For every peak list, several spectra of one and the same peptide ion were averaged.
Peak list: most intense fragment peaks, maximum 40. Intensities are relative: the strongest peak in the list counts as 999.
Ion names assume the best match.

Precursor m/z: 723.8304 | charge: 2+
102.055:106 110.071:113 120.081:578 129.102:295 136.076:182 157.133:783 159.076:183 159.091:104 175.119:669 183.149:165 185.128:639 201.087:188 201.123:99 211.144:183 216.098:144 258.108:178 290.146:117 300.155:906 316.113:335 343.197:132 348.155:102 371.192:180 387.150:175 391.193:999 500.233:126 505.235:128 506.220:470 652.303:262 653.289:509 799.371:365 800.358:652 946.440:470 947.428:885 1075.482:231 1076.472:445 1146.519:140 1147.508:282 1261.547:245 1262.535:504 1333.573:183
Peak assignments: 175.119: y1 +R, 290.146: y2 +D, 391.193: y3 +T, 506.220: y4 +N[Deamidated], 653.289: y5 +F, 800.358: y6 +F, 947.428: y7 +F, 1076.472: y8 +E, 1147.508: y9 +A, 1262.535: y10 +D, 1333.573: y11 +A, 185.128: b2 +LA, 300.155: b3 +D, 371.192: b4 +A, 500.233: b5 +E, 157.133: a2, 343.197: a4, 201.087: int. AE, 258.108: int. ADA, 316.113: int. DAE, 348.155: int. AEF, 387.150: int. ADAE, 102.055: imm E, 120.081: imm F
Matches:
- LADAEFFFN[Deamidated]TDR | 99%
Mods: deamidation on N9
Monoisotopic mass: 1445.6463 Da
Intensity explained: 75%
Source protein: Glycine--tRNA ligase beta subunit (glyS, P00961)
Residues: 327-338
Taxon: Escherichia coli

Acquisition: Species of origin: Escherichia coli. The experiment used HCD for fragmentation.